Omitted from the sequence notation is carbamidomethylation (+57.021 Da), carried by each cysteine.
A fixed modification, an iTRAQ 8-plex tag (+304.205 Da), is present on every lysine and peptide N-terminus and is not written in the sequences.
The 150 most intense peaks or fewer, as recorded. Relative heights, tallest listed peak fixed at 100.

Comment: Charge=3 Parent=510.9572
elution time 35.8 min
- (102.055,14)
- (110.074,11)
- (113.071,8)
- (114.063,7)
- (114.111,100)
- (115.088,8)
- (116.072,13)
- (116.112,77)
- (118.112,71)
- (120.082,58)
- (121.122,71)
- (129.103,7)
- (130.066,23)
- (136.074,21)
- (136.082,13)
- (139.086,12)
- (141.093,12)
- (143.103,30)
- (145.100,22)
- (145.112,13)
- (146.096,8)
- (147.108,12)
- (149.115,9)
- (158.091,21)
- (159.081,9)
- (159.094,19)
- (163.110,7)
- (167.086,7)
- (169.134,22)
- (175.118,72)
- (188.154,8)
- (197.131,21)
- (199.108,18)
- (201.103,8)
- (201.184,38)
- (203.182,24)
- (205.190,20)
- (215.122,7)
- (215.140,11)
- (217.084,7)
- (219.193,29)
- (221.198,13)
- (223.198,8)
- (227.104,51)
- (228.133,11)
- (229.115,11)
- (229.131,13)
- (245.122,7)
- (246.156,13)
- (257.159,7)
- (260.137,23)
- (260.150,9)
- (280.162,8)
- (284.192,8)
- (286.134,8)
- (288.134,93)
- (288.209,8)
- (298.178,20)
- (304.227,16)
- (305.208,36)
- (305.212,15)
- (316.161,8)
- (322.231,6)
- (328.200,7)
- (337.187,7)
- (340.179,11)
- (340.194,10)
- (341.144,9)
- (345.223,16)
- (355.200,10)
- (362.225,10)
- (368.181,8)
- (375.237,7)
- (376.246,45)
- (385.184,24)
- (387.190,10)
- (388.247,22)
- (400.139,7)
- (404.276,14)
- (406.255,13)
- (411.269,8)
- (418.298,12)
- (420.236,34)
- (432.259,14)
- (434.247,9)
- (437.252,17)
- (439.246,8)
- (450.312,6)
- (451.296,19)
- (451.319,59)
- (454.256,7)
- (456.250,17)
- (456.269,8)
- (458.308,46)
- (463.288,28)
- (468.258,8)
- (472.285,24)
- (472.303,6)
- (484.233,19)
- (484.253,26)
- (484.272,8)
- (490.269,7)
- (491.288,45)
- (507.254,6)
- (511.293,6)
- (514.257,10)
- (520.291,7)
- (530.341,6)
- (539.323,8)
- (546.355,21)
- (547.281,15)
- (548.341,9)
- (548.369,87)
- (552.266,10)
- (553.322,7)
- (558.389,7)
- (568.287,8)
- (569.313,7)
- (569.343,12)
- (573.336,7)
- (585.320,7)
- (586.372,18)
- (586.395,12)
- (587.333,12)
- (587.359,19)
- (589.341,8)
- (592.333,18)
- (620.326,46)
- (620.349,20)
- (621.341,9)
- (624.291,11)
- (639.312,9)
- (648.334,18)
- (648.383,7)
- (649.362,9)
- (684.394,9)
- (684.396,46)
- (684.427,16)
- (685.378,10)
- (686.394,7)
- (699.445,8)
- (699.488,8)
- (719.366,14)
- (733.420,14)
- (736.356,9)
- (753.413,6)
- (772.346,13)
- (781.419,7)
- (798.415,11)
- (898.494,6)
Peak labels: 102.06 E immonium; 114.11 tag reporter; 116.11 tag reporter; 118.11 tag reporter; 121.12 tag reporter; 158.09 y1-NH3+; 175.12 y1+; 229.13 y2-NH3+; 246.16 y2+; 305.21 cleaved tag; 328.20 y3-NH3+; 341.14 internal NPE; 345.22 y3+; 456.27 y8++; 458.31 y4+; 463.29 a1+; 491.29 b1+; 569.34 y5-H2O+; 587.36 y5+; 592.33 a2+; 620.33 b2+; 684.40 y6+; 733.42 b3+; 781.42 y7-NH3+
Top hit: WELNPEIVAR - 99%
Modifications: only the fixed ones; Formula: C63[13C]7H111N18[15N]O19; Calculated mass: 1529.8509 Da; Precursor error: -0.7 ppm; Share of listed intensity explained: 30%; Bonds covered: 9 of 9; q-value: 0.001; Source protein: Large ribosomal subunit protein bL9m (MRPL9, A0ABI7ZCY4); Location: 183-192; Organism: Felis catus

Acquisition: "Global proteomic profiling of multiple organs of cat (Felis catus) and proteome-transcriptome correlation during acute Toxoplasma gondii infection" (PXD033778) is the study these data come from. Taxonomy: Felis catus. Sample conditions: time: 7 days post-infection. Proteolysis: trypsin. The instrument was TripleTOF 5600.